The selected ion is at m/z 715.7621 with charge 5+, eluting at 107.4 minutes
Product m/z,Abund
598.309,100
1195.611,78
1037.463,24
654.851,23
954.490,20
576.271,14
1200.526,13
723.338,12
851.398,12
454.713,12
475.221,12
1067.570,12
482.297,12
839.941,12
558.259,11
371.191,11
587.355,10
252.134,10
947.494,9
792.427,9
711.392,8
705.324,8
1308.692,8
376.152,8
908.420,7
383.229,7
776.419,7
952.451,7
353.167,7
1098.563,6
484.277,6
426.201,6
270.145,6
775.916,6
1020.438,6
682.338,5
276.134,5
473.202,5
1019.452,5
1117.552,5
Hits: {"VM(ox)EVTFQGEYPATLVSQGAEIIPSGTEHPVFPK": "99%"}
Mods: oxidation on M2
Theoretical neutral mass: 3573.7701 Da
Mass error: +1.1 ppm
Cleavages seen: 16 of 32
Source protein: FMR1-interacting protein NUFIP2 (NUFIP2, Q7Z417)
Location: 531-563
Organism: Homo sapiens
Fragment annotation: y5 at 587.355, y10 at 1098.563, y11 +P at 1195.611, y11^2+ at 598.309, y12 +I at 1308.692, y12^2+ at 654.851, y13^2+ +I at 711.392, y14^2+ +E at 775.916, y16^2+ +GA at 839.941, y18^2+ +SQ at 947.494, y23^3+ at 792.427, b3 +VM(ox)E at 376.152, b4 +V at 475.221, b5 +T at 576.271, b6 +F at 723.338, b7 +Q at 851.398, b8 +G at 908.420, b9 +E at 1037.463, b10 +Y at 1200.526, b5-H2O at 558.259, b6-H2O at 705.324, b9-H2O at 1019.452, b9-NH3 at 1020.438, internal-PAT-H2O at 252.134, internal-PAT at 270.145, internal-FQ at 276.134, internal-GAEI at 371.191, internal-PATL at 383.229, internal-PATLV at 482.297, y14^2+ iso1 at 776.419

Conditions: Species of origin: Homo sapiens. Conditions of this sample: strain: U2OS; extract: His10-SUMO-2 conjugate purification (denaturing). Enzyme used for proteolysis: trypsin. Precursors were fragmented using HCD.